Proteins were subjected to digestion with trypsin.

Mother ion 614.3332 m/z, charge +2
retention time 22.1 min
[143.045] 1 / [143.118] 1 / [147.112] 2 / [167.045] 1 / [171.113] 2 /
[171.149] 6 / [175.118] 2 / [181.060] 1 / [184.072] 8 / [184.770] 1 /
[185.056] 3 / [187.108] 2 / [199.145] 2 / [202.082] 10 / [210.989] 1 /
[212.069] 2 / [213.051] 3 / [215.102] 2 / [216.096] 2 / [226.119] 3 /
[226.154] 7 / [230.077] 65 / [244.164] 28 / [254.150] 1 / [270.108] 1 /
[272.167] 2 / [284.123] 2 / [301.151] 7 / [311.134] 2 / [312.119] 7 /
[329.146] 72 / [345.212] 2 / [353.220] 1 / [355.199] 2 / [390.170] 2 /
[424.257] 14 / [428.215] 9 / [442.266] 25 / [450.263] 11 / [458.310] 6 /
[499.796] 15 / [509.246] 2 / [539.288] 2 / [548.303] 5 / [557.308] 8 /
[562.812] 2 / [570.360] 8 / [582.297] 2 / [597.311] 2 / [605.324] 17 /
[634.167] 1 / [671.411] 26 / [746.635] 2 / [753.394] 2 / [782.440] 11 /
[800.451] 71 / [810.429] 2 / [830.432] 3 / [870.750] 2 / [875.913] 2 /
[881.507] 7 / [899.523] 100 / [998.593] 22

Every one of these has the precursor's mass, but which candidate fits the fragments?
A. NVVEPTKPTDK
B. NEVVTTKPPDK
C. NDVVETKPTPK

NDVVETKPTPK, option C.

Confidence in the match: 0.99
Ion assignments: 147.112 y1, 171.149 int VV-CO, 187.108 int DV-CO, 199.145 int VV, 202.082 a2, 212.069 b2-H2O, 213.051 b2-NH3, 215.102 int DV, 226.154 y2-H2O, 230.077 b2, 244.164 y2, 301.151 a3, 311.134 b3-H2O, 312.119 b3-NH3, 329.146 b3, 345.212 y3, 424.257 y4-H2O, 428.215 b4, 442.266 y4, 450.263 y8++, 499.796 y9++, 548.303 y10-H2O++, 557.308 y10++, 570.360 y5, 605.324 precursor-H2O++, 671.411 y6, 782.440 y7-H2O, 800.451 y7, 881.507 y8-H2O, 899.523 y8, 998.593 y9